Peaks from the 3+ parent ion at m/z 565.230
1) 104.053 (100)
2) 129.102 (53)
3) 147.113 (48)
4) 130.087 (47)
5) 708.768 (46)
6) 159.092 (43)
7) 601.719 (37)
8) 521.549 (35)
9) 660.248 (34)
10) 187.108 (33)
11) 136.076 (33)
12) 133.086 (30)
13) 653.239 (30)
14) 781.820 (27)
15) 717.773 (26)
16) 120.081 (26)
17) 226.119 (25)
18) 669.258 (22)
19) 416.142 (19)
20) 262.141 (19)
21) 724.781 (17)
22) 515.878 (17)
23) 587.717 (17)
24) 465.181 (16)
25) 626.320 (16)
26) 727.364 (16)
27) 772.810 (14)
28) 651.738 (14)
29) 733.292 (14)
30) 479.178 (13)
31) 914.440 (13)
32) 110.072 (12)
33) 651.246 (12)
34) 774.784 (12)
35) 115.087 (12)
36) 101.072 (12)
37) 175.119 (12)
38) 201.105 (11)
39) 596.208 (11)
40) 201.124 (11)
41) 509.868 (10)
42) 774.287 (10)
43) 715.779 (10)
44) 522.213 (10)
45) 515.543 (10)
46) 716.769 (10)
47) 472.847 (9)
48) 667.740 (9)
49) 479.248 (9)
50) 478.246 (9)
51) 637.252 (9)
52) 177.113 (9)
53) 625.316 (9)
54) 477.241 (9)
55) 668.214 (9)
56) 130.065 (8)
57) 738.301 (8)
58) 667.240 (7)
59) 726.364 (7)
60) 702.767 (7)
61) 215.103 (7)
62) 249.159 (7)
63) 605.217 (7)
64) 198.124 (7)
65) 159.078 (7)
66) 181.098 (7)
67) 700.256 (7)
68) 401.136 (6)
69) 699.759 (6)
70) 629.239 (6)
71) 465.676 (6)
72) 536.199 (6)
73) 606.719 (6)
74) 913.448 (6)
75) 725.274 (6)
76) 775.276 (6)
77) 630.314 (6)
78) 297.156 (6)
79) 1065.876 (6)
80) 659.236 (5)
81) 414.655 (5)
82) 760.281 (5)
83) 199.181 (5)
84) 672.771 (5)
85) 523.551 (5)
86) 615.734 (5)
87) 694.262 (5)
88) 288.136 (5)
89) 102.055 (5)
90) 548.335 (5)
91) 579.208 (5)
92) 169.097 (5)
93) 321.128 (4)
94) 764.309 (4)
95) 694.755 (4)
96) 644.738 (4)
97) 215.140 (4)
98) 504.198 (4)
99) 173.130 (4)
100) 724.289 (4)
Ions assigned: y1+ +K (147.113), y2+ +D (262.141), y12++ (669.258), y13++ +Q (733.292), y14++ +P (781.820), y14+++ (521.549), y1-H2O+ (129.102), y1-NH3+ (130.087), y13-H2O++ (724.289), y13-NH3++ (724.781), y14-H2O++ (772.810), a2+ (201.105), int(GMV) (288.136), int(PQA) (297.156), immonium Q (101.072), immonium M (104.053), immonium F (120.081)
Top hit: MPQASFQEMGGMVDK plus a potassium ion in place of a proton (+37.956 Da), site not determined
Assignment confidence: possible, 40%

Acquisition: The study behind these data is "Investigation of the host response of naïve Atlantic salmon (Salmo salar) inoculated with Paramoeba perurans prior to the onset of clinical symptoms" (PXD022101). Sample: Salmo salar. Experimental condition: material: blood serum. Proteins were subjected to digestion with trypsin. Fragmentation was carried out by HCD, with Q Exactive as the instrument.